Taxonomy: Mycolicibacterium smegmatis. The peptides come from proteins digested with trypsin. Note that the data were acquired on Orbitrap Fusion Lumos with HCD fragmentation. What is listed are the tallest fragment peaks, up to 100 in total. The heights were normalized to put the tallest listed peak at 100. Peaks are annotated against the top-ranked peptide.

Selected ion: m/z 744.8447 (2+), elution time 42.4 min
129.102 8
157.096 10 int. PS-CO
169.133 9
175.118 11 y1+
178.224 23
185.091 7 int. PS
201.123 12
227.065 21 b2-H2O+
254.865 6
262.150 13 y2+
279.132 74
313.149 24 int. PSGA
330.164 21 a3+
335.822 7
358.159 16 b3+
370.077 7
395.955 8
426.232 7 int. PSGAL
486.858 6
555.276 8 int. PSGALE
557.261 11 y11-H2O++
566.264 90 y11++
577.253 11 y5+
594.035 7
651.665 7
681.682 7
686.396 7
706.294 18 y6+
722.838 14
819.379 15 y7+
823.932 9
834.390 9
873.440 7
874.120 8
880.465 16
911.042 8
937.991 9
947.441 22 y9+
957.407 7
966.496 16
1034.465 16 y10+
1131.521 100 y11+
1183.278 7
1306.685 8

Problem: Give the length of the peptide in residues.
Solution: It contains 14 residues.

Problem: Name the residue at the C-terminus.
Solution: That is arginine (R).

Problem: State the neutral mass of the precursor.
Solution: 1487.675 Da, calculated as (m/z − 1.00728) × 2.

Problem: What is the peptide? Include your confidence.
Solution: [Acetyl]-SDIPSGALEADESR, firm